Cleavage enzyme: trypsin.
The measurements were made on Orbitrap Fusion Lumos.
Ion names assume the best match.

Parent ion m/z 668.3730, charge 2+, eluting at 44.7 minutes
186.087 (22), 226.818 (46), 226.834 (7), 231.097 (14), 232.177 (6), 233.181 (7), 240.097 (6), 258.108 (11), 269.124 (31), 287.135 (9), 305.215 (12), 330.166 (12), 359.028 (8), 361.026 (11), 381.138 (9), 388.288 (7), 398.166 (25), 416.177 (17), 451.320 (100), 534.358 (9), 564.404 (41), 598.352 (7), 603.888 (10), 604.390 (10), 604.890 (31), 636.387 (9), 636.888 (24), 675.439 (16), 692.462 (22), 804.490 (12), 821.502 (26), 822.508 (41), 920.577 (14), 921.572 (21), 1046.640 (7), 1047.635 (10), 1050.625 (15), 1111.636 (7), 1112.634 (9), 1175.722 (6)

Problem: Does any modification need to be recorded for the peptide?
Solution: Yes - a TMTpro tag on K9.

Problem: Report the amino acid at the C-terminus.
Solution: Lysine (K)

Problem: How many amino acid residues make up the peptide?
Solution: 9 residues long.

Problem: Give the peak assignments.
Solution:
- b2, 186.087
- int. TE, 231.097
- int. EQ-H2O, 240.097
- int. EQ, 258.108
- b3-H2O, 269.124
- b3, 287.135
- whole tag, 305.215
- int. TEV, 330.166
- b4-H2O, 398.166
- b4, 416.177
- y1, 451.320
- y2, 564.404
- y3-NH3, 675.439
- y3, 692.462
- y4, 821.502
- y5, 920.577

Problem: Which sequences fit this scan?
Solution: NATEVEQLK[TMTpro], 0.99